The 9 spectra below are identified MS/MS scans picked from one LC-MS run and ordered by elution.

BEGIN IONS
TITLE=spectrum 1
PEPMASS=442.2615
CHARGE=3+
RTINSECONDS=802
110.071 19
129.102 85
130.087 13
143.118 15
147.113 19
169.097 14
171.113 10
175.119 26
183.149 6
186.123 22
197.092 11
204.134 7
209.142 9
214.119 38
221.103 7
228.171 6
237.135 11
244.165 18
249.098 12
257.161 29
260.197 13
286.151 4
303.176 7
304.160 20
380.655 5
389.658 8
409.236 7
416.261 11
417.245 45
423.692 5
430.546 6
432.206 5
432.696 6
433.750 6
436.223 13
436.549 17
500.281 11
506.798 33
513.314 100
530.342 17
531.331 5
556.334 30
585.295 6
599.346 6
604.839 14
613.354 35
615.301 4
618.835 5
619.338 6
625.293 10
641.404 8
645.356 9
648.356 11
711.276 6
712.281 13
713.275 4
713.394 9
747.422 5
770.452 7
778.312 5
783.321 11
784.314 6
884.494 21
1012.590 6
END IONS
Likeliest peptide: VNVKNEKPLQR
Estimated confidence: firm
Chemical formula: C57H101N19O17 | Precursor error: +0.3 ppm | Backbone bonds with an ion: 10 of 10
Matched peaks:
| m/z | ion |
|---|---|
| 175.119 | y1 |
| 303.176 | y2 |
| 416.261 | y3 |
| 513.314 | y4 |
| 257.161 | y4++ |
| 641.404 | y5 |
| 770.452 | y6 |
| 884.494 | y7 |
| 1012.590 | y8 |
| 506.798 | y8++ |
| 556.334 | y9++ |
| 613.354 | y10++ |
| 409.236 | y10+++ |
| 214.119 | b2 |
| 286.151 | y2-NH3 |
| 604.839 | y10-NH3++ |
| 197.092 | b2-NH3 |
| 186.123 | a2 |
| 228.171 | VK internal |
| 500.281 | KNEK internal |

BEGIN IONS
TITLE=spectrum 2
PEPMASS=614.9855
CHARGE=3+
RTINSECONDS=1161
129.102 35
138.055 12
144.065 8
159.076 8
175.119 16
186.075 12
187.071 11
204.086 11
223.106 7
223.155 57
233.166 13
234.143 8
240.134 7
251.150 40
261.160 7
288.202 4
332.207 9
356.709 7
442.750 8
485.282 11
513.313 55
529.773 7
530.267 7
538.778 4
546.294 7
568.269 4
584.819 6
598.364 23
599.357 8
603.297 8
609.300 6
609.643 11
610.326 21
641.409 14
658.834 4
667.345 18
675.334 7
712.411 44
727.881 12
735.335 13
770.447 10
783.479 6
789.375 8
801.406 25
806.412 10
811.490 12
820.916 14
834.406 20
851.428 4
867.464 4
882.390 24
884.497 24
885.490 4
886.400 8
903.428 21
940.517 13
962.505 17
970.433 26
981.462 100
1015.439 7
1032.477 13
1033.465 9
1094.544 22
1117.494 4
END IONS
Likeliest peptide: RLQSINVENNEENRK
Estimated confidence: firm
Chemical formula: C74H127N27O28 | Precursor error: +0.2 ppm | Backbone bonds with an ion: 8 of 14
Matched peaks:
| m/z | ion |
|---|---|
| 546.294 | y4 |
| 675.334 | y5 |
| 789.375 | y6 |
| 903.428 | y7 |
| 1032.477 | y8 |
| 485.282 | b4 |
| 598.364 | b5 |
| 712.411 | b6 |
| 356.709 | b6++ |
| 811.490 | b7 |
| 940.517 | b8 |
| 129.102 | y1-H2O |
| 886.400 | y7-NH3 |
| 1015.439 | y8-NH3 |
| 234.143 | b4-H2O++ |
| 783.479 | a7 |
| 609.300 | parent-NH3+++ |

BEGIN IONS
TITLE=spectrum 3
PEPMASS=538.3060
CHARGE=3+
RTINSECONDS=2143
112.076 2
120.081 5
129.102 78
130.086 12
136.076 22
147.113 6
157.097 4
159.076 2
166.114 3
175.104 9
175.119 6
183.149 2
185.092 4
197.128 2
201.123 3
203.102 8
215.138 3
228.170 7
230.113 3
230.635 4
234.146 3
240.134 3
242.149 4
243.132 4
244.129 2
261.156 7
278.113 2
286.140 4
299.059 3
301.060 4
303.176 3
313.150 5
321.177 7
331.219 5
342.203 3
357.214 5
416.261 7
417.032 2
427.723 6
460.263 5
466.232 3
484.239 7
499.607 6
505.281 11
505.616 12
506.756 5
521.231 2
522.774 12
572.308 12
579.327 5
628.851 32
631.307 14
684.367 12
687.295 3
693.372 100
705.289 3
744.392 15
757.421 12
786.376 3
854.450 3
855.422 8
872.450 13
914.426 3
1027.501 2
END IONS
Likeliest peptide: VKELVLQVEDERR
Estimated confidence: firm
Chemical formula: C69H121N21O23 | Precursor error: +1.1 ppm | Backbone bonds with an ion: 9 of 12
Matched peaks:
| m/z | ion |
|---|---|
| 175.119 | y1 |
| 331.219 | y2 |
| 166.114 | y2++ |
| 460.263 | y3 |
| 230.635 | y3++ |
| 466.232 | y7++ |
| 522.774 | y8++ |
| 572.308 | y9++ |
| 628.851 | y10++ |
| 693.372 | y11++ |
| 757.421 | y12++ |
| 505.281 | y12+++ |
| 228.170 | b2 |
| 357.214 | b3 |
| 786.376 | y6-NH3 |
| 914.426 | y7-NH3 |
| 684.367 | y11-H2O++ |
| 215.138 | EL-CO internal |
| 242.149 | LQ internal |
| 243.132 | EL internal |
| 342.203 | ELV internal |
| 505.616 | y12+++ 13C |
Probably co-isolated: TTQIFYSSK, 2+, precursor 537.78. Ions: y1 147.113, b2 203.102, y2 234.146, y3 321.177, y4 484.239, y5 631.307, y6 744.392, y7 872.450

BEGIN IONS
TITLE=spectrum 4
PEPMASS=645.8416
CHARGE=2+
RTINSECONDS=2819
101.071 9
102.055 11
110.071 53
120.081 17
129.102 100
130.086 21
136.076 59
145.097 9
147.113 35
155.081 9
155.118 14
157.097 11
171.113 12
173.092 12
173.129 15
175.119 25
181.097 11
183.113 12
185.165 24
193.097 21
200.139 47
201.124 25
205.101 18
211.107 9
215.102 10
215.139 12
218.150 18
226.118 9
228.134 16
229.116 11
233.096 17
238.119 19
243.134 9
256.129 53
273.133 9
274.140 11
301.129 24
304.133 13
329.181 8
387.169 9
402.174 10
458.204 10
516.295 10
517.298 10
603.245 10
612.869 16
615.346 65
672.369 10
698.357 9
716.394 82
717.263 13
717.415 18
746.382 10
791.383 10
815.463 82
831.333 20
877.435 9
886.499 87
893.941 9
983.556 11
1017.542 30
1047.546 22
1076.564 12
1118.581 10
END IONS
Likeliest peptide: ATTMAVTPELTR
Estimated confidence: firm
Chemical formula: C54H95N15O19S | Precursor error: +2.9 ppm | Backbone bonds with an ion: 7 of 11
Matched peaks:
| m/z | ion |
|---|---|
| 175.119 | y1 |
| 615.346 | y5 |
| 716.394 | y6 |
| 815.463 | y7 |
| 886.499 | y8 |
| 1017.542 | y9 |
| 1118.581 | y10 |
| 173.092 | b2 |
| 274.140 | b3 |
| 155.081 | b2-H2O |
| 256.129 | b3-H2O |
| 387.169 | b4-H2O |
| 458.204 | b5-H2O |
| 145.097 | a2 |
| 304.133 | TMA internal |
| 102.055 | immonium E |

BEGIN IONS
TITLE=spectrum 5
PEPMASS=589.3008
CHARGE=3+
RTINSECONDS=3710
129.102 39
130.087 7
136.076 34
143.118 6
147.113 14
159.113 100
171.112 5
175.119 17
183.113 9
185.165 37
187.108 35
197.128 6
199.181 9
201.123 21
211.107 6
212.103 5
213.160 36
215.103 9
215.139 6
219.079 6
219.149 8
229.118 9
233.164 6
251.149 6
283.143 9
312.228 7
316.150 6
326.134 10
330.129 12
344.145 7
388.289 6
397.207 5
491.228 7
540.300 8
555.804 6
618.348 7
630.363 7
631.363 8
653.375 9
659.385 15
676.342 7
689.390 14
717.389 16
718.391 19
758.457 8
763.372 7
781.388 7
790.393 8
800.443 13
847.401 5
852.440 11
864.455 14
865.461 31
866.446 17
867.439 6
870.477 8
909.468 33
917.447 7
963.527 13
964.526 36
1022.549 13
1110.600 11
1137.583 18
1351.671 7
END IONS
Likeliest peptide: SVEVDVDLGYADDKLK
Estimated confidence: firm
Chemical formula: C77H124N18O29 | Precursor error: +1.4 ppm | Backbone bonds with an ion: 11 of 15
Matched peaks:
| m/z | ion |
|---|---|
| 147.113 | y1 |
| 388.289 | y3 |
| 618.348 | y5 |
| 689.390 | y6 |
| 852.440 | y7 |
| 909.468 | y8 |
| 1022.549 | y9 |
| 1137.583 | y10 |
| 1351.671 | y12 |
| 676.342 | y12++ |
| 790.393 | y14++ |
| 187.108 | b2 |
| 316.150 | b3 |
| 129.102 | y1-H2O |
| 130.087 | y1-NH3 |
| 781.388 | y14-H2O++ |
| 397.207 | b4-H2O |
| 159.113 | a2 |
| 326.134 | EVD-H2O internal |
| 330.129 | DVD internal |
| 344.145 | EVD internal |
| 136.076 | immonium Y |
Probably co-isolated: VIVFSGTPSLR, 2+, precursor 588.34. Ions: y1 175.119, b2 213.160, b3 312.228, y7 717.389, y8 864.455, y9 963.527

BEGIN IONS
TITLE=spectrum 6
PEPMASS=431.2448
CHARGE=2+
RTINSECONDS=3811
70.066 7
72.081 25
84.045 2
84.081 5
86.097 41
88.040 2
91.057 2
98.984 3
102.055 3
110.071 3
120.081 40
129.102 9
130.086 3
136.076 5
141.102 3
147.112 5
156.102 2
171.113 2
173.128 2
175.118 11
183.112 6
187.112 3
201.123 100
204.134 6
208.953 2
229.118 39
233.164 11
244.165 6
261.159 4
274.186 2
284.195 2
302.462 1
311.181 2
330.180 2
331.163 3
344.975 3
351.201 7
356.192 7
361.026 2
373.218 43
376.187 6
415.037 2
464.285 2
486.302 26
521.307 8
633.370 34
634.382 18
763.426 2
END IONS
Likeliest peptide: DLFLPTR
Estimated confidence: good
Chemical formula: C40H64N10O11 | Precursor error: -0.6 ppm | Backbone bonds with an ion: 4 of 6
Matched peaks:
| m/z | ion |
|---|---|
| 175.118 | y1 |
| 373.218 | y3 |
| 486.302 | y4 |
| 633.370 | y5 |
| 229.118 | b2 |
| 376.187 | b3 |
| 356.192 | y3-NH3 |
| 88.040 | a1 |
| 201.123 | a2 |
| 233.164 | LF-CO internal |
| 261.159 | LF internal |
| 70.066 | immonium P |
| 86.097 | immonium L/I |
| 120.081 | immonium F |

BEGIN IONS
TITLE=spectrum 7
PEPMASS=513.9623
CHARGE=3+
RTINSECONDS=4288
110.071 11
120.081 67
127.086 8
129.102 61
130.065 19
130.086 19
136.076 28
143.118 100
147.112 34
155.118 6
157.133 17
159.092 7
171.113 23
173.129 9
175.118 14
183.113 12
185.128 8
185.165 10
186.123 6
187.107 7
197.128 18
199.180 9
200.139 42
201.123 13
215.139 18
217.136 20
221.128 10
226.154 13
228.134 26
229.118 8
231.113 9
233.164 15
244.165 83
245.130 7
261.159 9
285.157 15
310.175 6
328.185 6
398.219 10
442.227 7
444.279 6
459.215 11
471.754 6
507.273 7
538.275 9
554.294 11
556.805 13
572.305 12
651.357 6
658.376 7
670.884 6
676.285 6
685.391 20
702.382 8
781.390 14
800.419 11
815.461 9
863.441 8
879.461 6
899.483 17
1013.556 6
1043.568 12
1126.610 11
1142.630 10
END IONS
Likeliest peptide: GINIVDIITNKDPK
Estimated confidence: firm
Chemical formula: C68H118N18O22 | Precursor error: -1.1 ppm | Backbone bonds with an ion: 8 of 13
Matched peaks:
| m/z | ion |
|---|---|
| 147.112 | y1 |
| 244.165 | y2 |
| 702.382 | y6 |
| 815.461 | y7 |
| 1043.568 | y9 |
| 1142.630 | y10 |
| 685.391 | y12++ |
| 171.113 | b2 |
| 285.157 | b3 |
| 129.102 | y1-H2O |
| 130.086 | y1-NH3 |
| 226.154 | y2-H2O |
| 143.118 | a2 |
| 328.185 | IVD internal |
| 442.227 | NIVD internal |

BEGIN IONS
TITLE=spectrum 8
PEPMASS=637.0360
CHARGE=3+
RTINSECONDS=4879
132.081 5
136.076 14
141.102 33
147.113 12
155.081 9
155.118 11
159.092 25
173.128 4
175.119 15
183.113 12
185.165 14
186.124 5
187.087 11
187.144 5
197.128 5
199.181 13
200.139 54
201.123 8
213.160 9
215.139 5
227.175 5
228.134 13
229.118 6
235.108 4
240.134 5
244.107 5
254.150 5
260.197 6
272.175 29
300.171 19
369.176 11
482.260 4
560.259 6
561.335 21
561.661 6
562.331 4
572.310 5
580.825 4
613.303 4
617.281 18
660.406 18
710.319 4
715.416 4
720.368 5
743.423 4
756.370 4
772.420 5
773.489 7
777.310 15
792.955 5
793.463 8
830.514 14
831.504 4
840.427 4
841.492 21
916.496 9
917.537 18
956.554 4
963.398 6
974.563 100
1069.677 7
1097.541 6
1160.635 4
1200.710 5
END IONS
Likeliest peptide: NIPGVDLMNINKINLLK
Estimated confidence: good
Chemical formula: C85H149N23O24S | Precursor error: -0.3 ppm | Backbone bonds with an ion: 7 of 16
Matched peaks:
| m/z | ion |
|---|---|
| 147.113 | y1 |
| 260.197 | y2 |
| 187.144 | y3++ |
| 1069.677 | y9 |
| 1200.710 | y10 |
| 792.955 | y14++ |
| 841.492 | y15++ |
| 228.134 | b2 |
| 840.427 | b8 |
| 200.139 | a2 |
| 793.463 | y14++ 13C |

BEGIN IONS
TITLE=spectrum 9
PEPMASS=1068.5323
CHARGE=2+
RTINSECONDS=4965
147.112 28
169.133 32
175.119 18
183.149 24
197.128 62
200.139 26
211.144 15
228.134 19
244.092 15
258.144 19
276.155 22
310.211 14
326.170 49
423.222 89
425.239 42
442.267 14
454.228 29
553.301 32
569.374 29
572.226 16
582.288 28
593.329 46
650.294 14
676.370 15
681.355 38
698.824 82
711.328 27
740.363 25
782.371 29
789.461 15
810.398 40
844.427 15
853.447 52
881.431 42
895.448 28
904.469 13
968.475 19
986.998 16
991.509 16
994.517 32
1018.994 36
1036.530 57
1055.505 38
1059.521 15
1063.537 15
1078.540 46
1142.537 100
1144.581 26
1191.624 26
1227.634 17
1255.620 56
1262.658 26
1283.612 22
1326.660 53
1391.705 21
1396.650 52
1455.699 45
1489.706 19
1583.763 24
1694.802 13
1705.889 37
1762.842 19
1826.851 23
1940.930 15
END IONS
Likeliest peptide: VPIDQQEALSSDLM(ox)GIFEK
Estimated confidence: firm
Chemical formula: C93H150N22O33S | Precursor error: +2.1 ppm | Backbone bonds with an ion: 17 of 18
Matched peaks:
| m/z | ion |
|---|---|
| 147.112 | y1 |
| 276.155 | y2 |
| 423.222 | y3 |
| 593.329 | y5 |
| 740.363 | y6 |
| 853.447 | y7 |
| 968.475 | y8 |
| 1055.505 | y9 |
| 1142.537 | y10 |
| 1255.620 | y11 |
| 1326.660 | y12 |
| 1455.699 | y13 |
| 1583.763 | y14 |
| 1826.851 | y16 |
| 1018.994 | y18++ |
| 197.128 | b2 |
| 310.211 | b3 |
| 425.239 | b4 |
| 553.301 | b5 |
| 681.355 | b6 |
| 810.398 | b7 |
| 881.431 | b8 |
| 994.517 | b9 |
| 1283.612 | b12 |
| 258.144 | y2-H2O |
| 904.469 | y8-CH4SO |
| 991.509 | y9-CH4SO |
| 1078.540 | y10-CH4SO |
| 1191.624 | y11-CH4SO |
| 1262.658 | y12-CH4SO |
| 1391.705 | y13-CH4SO |
| 1694.802 | y15-NH3 |
| 1762.842 | y16-CH4SO |
| 986.998 | y18-CH4SO++ |
| 1063.537 | b10-H2O |
| 169.133 | a2 |
| 1036.530 | parent-CH4SO++ |
| 1059.521 | parent-H2O++ |
| 183.149 | PI-CO internal |
| 211.144 | PI internal |
| 244.092 | DQ internal |
| 326.170 | PID internal |
| 454.228 | PIDQ internal |
| 582.288 | PIDQQ internal |
| 711.328 | PIDQQE internal |

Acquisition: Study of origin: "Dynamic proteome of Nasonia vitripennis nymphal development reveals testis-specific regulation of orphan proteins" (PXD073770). Species of origin: Nasonia vitripennis. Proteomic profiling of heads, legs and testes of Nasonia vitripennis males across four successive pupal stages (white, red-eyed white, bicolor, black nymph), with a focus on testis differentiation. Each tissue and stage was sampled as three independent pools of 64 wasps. Protein cleavage by trypsin. Data were collected on Q Exactive HF.